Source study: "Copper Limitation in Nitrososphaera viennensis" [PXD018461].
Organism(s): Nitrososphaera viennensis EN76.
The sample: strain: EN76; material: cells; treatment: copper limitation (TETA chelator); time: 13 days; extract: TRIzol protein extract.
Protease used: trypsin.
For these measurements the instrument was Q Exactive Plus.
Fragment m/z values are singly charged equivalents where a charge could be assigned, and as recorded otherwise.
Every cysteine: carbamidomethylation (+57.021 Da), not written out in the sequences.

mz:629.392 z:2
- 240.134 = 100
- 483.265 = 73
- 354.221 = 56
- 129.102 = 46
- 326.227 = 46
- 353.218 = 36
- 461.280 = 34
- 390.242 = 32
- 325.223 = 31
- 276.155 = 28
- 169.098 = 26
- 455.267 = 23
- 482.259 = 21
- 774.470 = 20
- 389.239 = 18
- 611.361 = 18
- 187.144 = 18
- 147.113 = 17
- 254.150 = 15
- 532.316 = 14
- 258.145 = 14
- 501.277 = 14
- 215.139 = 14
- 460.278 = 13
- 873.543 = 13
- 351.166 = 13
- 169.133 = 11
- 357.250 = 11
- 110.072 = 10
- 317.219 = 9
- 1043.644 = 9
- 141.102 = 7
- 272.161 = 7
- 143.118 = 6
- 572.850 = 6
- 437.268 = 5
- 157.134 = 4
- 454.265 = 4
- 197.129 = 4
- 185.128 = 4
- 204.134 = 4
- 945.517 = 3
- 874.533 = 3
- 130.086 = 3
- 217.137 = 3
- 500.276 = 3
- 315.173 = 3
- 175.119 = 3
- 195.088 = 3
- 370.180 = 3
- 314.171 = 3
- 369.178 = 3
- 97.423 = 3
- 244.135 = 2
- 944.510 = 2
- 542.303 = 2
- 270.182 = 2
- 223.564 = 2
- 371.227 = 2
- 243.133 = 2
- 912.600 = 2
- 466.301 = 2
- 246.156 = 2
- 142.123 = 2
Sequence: LTGIVTLKDLGK - 99%
Mods: none
Monoisotopic mass: 1256.7704 Da
Explained intensity: 20%
Bond coverage: 8 of 11
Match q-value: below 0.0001
Protein match: Putative CBS domain-containing signal transduction (NVIE_024740, A0A060HML9)
Taxon: Nitrososphaera viennensis
Neutral mass: 1256.769 Da
Stretches of unproven order: T6-D9
Peak assignments:
- 240.134 = 100 [unassigned]
- 483.265 = 73 [unassigned]
- 354.221 = 56 [unassigned]
- 129.102 = 46 [y1-H2O]
- 326.227 = 46 [unassigned]
- 353.218 = 36 [unassigned]
- 461.280 = 34 [unassigned]
- 390.242 = 32 [unassigned]
- 325.223 = 31 [unassigned]
- 276.155 = 28 [unassigned]
- 169.098 = 26 [unassigned]
- 455.267 = 23 [unassigned]
- 482.259 = 21 [unassigned]
- 774.470 = 20 [y7]
- 389.239 = 18 [unassigned]
- 611.361 = 18 [unassigned]
- 187.144 = 18 [a2]
- 147.113 = 17 [y1]
- 254.150 = 15 [b3-H2O]
- 532.316 = 14 [unassigned]
- 258.145 = 14 [unassigned]
- 501.277 = 14 [unassigned]
- 215.139 = 14 [b2]
- 460.278 = 13 [unassigned]
- 873.543 = 13 [y8]
- 351.166 = 13 [unassigned]
- 169.133 = 11 [unassigned]
- 357.250 = 11 [unassigned]
- 110.072 = 10 [unassigned]
- 317.219 = 9 [y3]
- 1043.644 = 9 [y10]
- 141.102 = 7 [unassigned]
- 272.161 = 7 [b3]
- 143.118 = 6 [unassigned]
- 572.850 = 6 [y11^2]
- 437.268 = 5 [unassigned]
- 157.134 = 4 [unassigned]
- 454.265 = 4 [unassigned]
- 197.129 = 4 [b2-H2O]
- 185.128 = 4 [unassigned]
- 204.134 = 4 [y2]
- 945.517 = 3 [unassigned]
- 874.533 = 3 [unassigned]
- 130.086 = 3 [y1-NH3]
- 217.137 = 3 [unassigned]
- 500.276 = 3 [unassigned]
- 315.173 = 3 [unassigned]
- 175.119 = 3 [unassigned]
- 195.088 = 3 [unassigned]
- 370.180 = 3 [unassigned]
- 314.171 = 3 [unassigned]
- 369.178 = 3 [unassigned]
- 97.423 = 3 [unassigned]
- 244.135 = 2 [unassigned]
- 944.510 = 2 [unassigned]
- 542.303 = 2 [unassigned]
- 270.182 = 2 [unassigned]
- 223.564 = 2 [unassigned]
- 371.227 = 2 [unassigned]
- 243.133 = 2 [unassigned]
- 912.600 = 2 [unassigned]
- 466.301 = 2 [b5-H2O]
- 246.156 = 2 [unassigned]
- 142.123 = 2 [unassigned]